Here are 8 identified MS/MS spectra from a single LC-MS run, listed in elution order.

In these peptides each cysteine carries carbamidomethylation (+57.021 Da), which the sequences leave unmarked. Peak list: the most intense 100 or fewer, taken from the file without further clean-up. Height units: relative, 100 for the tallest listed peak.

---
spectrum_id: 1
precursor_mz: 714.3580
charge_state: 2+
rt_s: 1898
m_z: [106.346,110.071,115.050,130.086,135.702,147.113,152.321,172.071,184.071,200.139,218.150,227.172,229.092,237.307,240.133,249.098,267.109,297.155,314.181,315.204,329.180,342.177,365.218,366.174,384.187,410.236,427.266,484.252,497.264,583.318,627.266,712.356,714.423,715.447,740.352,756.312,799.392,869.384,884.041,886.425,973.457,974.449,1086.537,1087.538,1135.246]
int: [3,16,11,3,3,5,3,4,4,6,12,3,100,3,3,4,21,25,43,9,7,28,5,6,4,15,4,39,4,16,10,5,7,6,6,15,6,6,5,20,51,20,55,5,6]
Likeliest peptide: GGNILSSSEVHEAK (0.99)
Peak identities:
b3	229.092
y10	1086.537
y9	973.457
a4	314.181
y4	484.252
b4	342.177
int. HE	267.109
y8	886.425
immonium H	110.071
y5	583.318
y2	218.150
b2	115.050
y3-18	329.180
y2-18	200.139
int. EVH	366.174
y7	799.392
y10 iso1	1087.538
y1	147.113
y6	712.356
int. GN	172.071
int. HE-18	249.098
y1-17	130.086

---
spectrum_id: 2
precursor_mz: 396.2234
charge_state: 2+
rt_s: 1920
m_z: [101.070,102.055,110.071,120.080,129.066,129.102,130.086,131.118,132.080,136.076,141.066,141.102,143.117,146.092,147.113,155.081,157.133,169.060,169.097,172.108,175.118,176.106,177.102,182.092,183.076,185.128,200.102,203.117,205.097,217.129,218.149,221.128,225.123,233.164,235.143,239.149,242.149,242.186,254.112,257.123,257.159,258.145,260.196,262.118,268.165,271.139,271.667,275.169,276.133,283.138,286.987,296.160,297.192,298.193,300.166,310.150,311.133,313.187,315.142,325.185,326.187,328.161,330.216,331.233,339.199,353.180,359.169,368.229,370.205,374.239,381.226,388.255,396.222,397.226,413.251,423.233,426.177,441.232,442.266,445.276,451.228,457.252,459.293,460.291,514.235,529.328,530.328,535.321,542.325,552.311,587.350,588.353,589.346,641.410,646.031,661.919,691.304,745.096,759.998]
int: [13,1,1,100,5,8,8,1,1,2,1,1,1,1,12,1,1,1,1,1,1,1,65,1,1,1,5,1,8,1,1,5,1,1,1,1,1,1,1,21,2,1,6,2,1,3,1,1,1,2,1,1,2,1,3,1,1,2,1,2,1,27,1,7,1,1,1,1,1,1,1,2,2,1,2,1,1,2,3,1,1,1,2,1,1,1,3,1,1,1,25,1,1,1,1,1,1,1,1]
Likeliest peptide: GFGAQAIK (0.99)
Peak identities:
immonium F	120.080
a2	177.102
int. GAQA	328.161
y6	587.350
int. GAQ	257.123
immonium Q	101.070
y1	147.113
y1-18	129.102
b2	205.097
y1-17	130.086
y3	331.233
y2	260.196
int. AQ	200.102
int. GA	129.066
y5	530.328
int. AQA	271.139
y4-17	442.266
int. QAI	313.187
b3	262.118
precursor(2+)	396.222
y4	459.293
int. AI-28	157.133
y2-18	242.186
int. AQ-28	172.108
int. AI	185.128
b6-18	514.235
int. FGA	276.133
y6 iso1	588.353
b4-18	315.142

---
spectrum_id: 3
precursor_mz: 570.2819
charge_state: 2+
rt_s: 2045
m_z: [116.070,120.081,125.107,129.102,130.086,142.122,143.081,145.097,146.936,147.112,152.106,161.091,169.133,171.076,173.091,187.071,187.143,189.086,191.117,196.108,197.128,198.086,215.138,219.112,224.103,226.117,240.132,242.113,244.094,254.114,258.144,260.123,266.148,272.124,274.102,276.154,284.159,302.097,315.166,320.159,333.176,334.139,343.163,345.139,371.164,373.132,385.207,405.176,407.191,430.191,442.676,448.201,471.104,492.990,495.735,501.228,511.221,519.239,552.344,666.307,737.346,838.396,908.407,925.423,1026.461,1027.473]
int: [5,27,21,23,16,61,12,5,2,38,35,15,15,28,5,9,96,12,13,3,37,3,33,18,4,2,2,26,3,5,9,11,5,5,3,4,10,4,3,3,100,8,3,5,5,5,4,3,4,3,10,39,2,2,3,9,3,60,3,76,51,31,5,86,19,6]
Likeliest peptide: LTSTAFADGEK (0.99)
Peak identities:
y3	333.176
a2	187.143
y9	925.423
y6	666.307
y5	519.239
y7	737.346
y4	448.201
y1	147.112
b2-18	197.128
b2	215.138
y8	838.396
int. TS-18	171.076
immonium F	120.081
y1-18	129.102
y10	1026.461
int. AF	219.112
y1-17	130.086
int. TS-28	161.091
int. AF-28	191.117
int. TS	189.086
y5(2+)	260.123
b3-18	284.159
y5-18	501.228
y2-18	258.144
int. AD	187.071
int. FAD	334.139
y10 iso1	1027.473
int. TA	173.091
int. ADGE	373.132
int. TA-28	145.097
y2	276.154
b4-18	385.207
int. STAF	407.191
int. DGE	302.097
y3-18	315.166
int. AFAD	405.176
int. ADG	244.094
int. TAF	320.159
y4-18	430.191

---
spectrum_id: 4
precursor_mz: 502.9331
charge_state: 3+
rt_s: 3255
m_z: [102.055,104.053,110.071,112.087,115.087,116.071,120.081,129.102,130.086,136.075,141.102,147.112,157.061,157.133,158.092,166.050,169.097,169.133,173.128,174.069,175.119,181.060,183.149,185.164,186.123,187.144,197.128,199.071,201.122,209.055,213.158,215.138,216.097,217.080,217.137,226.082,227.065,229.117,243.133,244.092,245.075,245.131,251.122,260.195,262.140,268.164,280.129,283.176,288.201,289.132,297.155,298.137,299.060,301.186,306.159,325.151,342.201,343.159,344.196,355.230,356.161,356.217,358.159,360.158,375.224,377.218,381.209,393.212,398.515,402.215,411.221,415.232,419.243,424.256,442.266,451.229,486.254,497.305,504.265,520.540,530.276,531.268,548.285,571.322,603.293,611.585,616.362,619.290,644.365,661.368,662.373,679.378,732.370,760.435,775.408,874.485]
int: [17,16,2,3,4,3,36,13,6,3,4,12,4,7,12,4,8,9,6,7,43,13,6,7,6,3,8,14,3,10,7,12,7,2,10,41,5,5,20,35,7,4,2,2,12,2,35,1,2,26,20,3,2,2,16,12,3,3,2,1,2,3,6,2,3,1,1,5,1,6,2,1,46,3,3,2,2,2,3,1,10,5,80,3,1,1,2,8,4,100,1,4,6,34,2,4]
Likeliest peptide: TKAPVFMIDEIDK (0.90)
Peak identities:
immonium F	120.081
immonium E	102.055
immonium M	104.053
y1-18	129.102
y2	262.140
y1	147.112
y5	619.290
y6	732.370
y1-17	130.086
b6	644.365
y3	375.224
y4-18	486.254
b5	497.305
b3	301.186
b7	775.408
b3-18	283.176
b4-17	381.209
Probable second peptide in the scan: ENVLEIMR (2+), giving y1 175.119, b2 244.092, y2 306.159, b3 343.159, y3 419.243, y4 548.285, y5 661.368, y6 760.435

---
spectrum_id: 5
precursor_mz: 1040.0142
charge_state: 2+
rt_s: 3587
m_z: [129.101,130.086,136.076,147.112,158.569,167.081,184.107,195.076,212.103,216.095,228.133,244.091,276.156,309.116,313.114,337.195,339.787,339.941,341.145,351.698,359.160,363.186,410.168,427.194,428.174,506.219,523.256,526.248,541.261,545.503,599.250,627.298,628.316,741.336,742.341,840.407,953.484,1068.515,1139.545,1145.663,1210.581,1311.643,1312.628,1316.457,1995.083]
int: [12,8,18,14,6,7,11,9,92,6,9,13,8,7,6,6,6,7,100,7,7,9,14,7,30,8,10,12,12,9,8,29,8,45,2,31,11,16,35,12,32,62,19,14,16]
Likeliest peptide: INPNESLTAADIVNTYSEK (0.99)
Peak identities:
int. PNE	341.145
int. NP	212.103
y12	1311.643
y6	741.336
y10	1139.545
y11	1210.581
y7	840.407
int. PNES	428.174
y5	627.298
immonium Y	136.076
y9	1068.515
y1	147.112
int. NE	244.091
y1-18	129.101
y4	526.248
int. PNESL	541.261
y8	953.484
int. NP-28	184.107
y3	363.186
b2	228.133
y1-17	130.086
y2	276.156
int. NT	216.095
y6 iso1	742.341

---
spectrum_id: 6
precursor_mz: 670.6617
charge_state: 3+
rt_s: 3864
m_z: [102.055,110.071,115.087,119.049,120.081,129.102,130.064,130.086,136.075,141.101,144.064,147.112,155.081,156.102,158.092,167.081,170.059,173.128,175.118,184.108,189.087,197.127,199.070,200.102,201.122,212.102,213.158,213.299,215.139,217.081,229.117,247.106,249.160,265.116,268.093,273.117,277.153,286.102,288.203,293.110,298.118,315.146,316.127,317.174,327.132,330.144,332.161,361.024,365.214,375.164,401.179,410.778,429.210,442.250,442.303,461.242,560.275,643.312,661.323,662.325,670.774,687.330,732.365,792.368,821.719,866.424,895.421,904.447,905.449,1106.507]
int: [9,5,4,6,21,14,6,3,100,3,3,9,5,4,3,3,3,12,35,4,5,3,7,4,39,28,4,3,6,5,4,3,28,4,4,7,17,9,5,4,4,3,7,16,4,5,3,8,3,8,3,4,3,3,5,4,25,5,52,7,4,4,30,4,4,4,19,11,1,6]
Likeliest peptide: YLAQWELPNYATGNVDR (0.90)
Peak identities:
immonium Y	136.075
y6	661.323
y1	175.118
y7	732.365
a2	249.160
int. PN	212.102
y5	560.275
y8	895.421
b2	277.153
b7	904.447
immonium E	102.055
int. PNY	375.164
int. WE	316.127
y6 iso1	662.325
y2-17	273.117
y10	1106.507
y6-18	643.312
int. AQ	200.102
int. PN-28	184.108
int. WE-18	298.118
y1-17	158.092
int. QW	315.146
int. WEL	429.210
b7 iso1	905.449

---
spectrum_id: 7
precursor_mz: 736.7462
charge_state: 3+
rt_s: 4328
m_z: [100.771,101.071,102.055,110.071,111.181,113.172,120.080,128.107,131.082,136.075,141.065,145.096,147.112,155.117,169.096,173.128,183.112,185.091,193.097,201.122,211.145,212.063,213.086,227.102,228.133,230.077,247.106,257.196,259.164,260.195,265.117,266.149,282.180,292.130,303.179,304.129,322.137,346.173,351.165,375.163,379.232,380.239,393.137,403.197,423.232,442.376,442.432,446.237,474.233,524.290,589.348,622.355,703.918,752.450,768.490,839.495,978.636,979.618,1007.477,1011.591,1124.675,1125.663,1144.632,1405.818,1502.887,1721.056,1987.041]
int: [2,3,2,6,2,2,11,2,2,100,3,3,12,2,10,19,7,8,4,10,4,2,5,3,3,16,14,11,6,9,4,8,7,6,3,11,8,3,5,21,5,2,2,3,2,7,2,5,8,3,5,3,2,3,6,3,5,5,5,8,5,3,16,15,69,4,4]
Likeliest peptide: AGYTVVDPPAIIATHLTEVIK (0.90)
Peak identities:
immonium Y	136.075
y14	1502.887
b4-18	375.163
int. TV-28	173.128
y13	1405.818
int. YT-18	247.106
y1	147.112
int. GYT-18	304.129
int. TV	201.122
int. PA	169.096
y2	260.195
y9	1011.591
b5-18	474.233
int. DP-28	185.091
int. PPA	266.149
int. GYT	322.137
int. TV-18	183.112
int. PAI	282.180
b3	292.130
immonium H	110.071
int. PPAI	379.232
y10	1124.675
int. DP	213.086
y5	589.348
int. YT	265.117
y7	839.495
a2	101.071
int. IATH	423.232
immonium E	102.055
int. PPAI iso1	380.239

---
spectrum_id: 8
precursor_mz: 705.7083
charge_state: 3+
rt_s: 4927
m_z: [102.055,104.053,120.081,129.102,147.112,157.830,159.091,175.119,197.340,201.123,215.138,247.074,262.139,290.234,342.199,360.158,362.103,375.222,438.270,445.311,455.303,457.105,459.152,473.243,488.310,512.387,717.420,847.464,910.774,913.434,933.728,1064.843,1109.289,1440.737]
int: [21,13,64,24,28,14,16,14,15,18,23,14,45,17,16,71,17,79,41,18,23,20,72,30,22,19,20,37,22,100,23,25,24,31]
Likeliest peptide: KVINPMDDIEIMDLLLDK (0.90)
Peak identities:
b8	913.434
y3	375.222
int. PMDD	459.152
int. IMD	360.158
y2	262.139
b4-17	438.270
y7	847.464
int. IMDL	473.243
y1	147.112
y1-18	129.102
b4	455.303
y4	488.310
immonium E	102.055
int. MDD	362.103
b6(2+)	342.199
immonium M	104.053

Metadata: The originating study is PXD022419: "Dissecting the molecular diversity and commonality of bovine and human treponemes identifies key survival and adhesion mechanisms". Sample conditions: material: cell pellet. The proteins had been digested by trypsin. Which instrument? Q Exactive.